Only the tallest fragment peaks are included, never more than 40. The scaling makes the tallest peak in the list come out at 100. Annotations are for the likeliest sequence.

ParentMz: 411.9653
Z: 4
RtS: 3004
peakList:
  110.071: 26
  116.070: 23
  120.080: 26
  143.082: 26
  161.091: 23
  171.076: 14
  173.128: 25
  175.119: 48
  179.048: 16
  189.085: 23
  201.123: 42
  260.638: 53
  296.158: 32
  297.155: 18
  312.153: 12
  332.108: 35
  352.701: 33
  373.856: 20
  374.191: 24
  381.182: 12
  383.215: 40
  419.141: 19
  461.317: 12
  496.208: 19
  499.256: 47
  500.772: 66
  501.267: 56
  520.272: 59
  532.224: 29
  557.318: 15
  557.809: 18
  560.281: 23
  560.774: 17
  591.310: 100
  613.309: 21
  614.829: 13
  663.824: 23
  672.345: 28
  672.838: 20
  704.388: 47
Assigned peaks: 175.119 y1 +R, 383.215 y3 +AH, 520.272 y4 +H, 260.638 y4++, 591.310 y5 +A, 296.158 y5++, 704.388 y6 +I, 352.701 y6++, 500.772 y9++ +NS(-18.01)L, 557.318 y10++ +L, 614.829 y11++ +D, 672.345 y12++ +D, 201.123 b2 +LS, 532.224 b5 +TDD, 663.824 y12-NH3++, 173.128 a2, 161.091 ST-CO internal, 171.076 ST-H2O internal, 189.085 ST internal, 297.155 LNS(-18.01) internal, 332.108 TDD internal, 419.141 STDD internal, 110.071 imm. H
Best match: LSTDDLNS(-18.01)LIAHAHR (fairly high, 85%)
Backbone bonds with an ion: 10 of 14
Source protein: MICOS complex subunit MIC60 (IMMT, Q16891)
Protein's organism: Homo sapiens
Measured neutral mass: 1643.832 Da

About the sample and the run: Organism of origin: Homo sapiens. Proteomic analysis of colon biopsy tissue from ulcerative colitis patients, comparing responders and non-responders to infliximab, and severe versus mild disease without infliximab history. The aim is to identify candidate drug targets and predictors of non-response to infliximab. Experimental condition: material: colon biopsy tissue; clinical group: severe ulcerative colitis; treatment: none (no infliximab history). Proteins were proteolysed with trypsin. Peptides were fragmented with HCD and the spectra were recorded on Orbitrap Exploris 480.